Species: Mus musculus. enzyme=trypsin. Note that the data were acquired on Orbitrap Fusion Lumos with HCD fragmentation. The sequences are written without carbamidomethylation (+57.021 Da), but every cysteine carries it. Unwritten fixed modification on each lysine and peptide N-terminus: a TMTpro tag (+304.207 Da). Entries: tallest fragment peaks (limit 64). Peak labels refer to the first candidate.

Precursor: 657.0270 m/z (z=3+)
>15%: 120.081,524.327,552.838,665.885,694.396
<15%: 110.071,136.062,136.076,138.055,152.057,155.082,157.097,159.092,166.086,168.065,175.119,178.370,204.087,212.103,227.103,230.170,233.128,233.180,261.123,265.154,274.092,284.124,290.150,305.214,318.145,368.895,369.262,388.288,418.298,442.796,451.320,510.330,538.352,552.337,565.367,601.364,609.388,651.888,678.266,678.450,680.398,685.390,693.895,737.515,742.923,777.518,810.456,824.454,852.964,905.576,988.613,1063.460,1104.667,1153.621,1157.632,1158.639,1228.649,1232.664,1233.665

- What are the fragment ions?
  120.08 immonium F, 136.08 immonium Y, 155.08 internal GP, 157.10 internal GV, 166.09 y_1, 227.10 internal PE, 233.13 internal PY-CO, 261.12 internal PY, 265.15 y_2, 284.12 internal GPE, 305.21 whole tag, 318.15 internal YGP, 369.26 b_1²⁺, 442.80 b_2²⁺, 524.33 b_3²⁺, 552.84 b_4²⁺, 601.36 b_5²⁺, 665.89 b_6²⁺, 685.39 b_7-H2O²⁺, 694.40 b_7²⁺, 737.52 b_1, 742.92 b_8²⁺, 824.45 b_9²⁺, 852.96 b_10²⁺, 1104.67 b_4

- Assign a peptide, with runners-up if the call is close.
  KFYGPEGPYGVF
P(correct): 0.99

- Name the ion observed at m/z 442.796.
  The ion observed at m/z 442.796 is b_2²⁺. It represents the first 2 residues (KF), charge 2+.

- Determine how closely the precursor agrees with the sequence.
  Since the calculated m/z is 657.0287, the error works out to -2.6 ppm.